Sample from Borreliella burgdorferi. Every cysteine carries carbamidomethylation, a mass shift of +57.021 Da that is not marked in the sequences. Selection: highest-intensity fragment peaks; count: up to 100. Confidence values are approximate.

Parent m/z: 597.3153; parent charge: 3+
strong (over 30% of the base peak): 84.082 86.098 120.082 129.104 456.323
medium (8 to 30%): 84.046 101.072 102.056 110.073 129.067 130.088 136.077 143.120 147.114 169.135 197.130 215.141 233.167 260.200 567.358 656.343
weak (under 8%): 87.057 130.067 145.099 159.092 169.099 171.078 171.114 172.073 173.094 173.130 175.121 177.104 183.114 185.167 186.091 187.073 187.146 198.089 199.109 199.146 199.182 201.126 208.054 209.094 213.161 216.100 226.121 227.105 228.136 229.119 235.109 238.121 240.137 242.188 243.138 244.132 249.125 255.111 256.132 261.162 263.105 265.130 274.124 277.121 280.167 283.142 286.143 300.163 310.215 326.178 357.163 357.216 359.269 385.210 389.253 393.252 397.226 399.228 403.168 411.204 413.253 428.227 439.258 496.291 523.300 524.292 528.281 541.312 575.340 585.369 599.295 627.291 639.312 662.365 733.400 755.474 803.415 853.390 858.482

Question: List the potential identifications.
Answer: AGNKIDFECGIEPVIK
Certainty: high

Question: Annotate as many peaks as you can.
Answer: 84.05 (Imm-E-18) | 84.08 (Imm-K-17) | 86.10 (Imm-L/I) | 87.06 (Imm-N) | 101.07 (a2) | 102.06 (Imm-E) | 120.08 (Imm-F) | 129.07 (b2) | 129.10 (y1-18) | 130.09 (y1-17) | 143.12 (internal GI-28) | 147.11 (y1) | 169.14 (internal PV-28) | 171.11 (internal GI) | 172.07 (internal GN) | 177.10 (b4-18^2+) | 185.17 (internal VI-28) | 197.13 (internal PV) | 199.11 (internal EP-28) | 201.13 (internal ID-28) | 209.09 (internal EP-18) | 213.16 (internal VI) | 215.14 (internal IE-28) | 227.11 (internal EP) | 229.12 (internal ID) | 235.11 (internal DF-28) | 242.19 (y2-18) | 243.14 (internal IE) | 249.13 (internal FE-28) | 260.20 (y2) | 263.11 (internal DF) | 277.12 (internal FE) | 300.16 (b6^2+) | 310.22 (internal PVI) | 326.18 (internal EPV) | 357.22 (internal KID) | 359.27 (y3) | 413.25 (internal GNKI) | 439.26 (internal IEPV) | 456.32 (y4) | 567.36 (y5-18) | 585.37 (y5) | 755.47 (y7)

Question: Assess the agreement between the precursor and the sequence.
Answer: The error is +9.0 ppm relative to the theoretical m/z of 597.3100.

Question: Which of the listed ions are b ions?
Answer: b2 and b6.

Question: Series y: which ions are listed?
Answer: y1, y2, y3, y4, y5 and y7.